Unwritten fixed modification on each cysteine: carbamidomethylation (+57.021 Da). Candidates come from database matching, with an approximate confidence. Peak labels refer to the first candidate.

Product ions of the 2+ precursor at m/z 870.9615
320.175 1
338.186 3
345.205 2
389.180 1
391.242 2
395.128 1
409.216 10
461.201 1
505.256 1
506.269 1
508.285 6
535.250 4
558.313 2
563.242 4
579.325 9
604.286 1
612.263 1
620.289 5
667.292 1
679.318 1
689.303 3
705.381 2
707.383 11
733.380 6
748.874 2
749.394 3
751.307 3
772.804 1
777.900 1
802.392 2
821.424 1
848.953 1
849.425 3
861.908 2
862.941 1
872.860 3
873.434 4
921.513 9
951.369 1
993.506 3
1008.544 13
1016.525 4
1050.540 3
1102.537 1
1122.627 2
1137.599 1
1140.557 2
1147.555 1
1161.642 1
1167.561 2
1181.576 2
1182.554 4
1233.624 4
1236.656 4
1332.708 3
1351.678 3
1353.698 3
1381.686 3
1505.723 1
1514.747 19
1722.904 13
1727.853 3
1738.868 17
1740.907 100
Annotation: {"338.186": "y2", "409.216": "y3", "505.256": "b4", "508.285": "y4", "579.325": "y5", "620.289": "b5", "705.381": "a6", "707.383": "y6", "733.380": "b6", "748.874": "y12-H2O 2+", "802.392": "b7-H2O", "921.513": "y7", "1008.544": "y8", "1016.525": "b8-H2O", "1233.624": "b10", "1236.656": "y10", "1332.708": "b11", "1351.678": "y11", "1514.747": "y12", "1740.907": "prec"}
Sequence: IIYDDLSK(hib)QAVAYR (90%)
Modifications: hydroxyisobutyrylation on K8
Bonds covered: 11 of 13
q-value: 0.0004
Peptide ends: one end was not made by the enzyme
Stretches of unproven order: Y13-R14

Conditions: Taxonomy: Mus musculus. Sample details: material: kidney. The enzyme used for digestion was trypsin. The peptides were measured on timsTOF Pro. Multiply charged fragments may be listed at their singly charged m/z, since the data were charge-deconvoluted.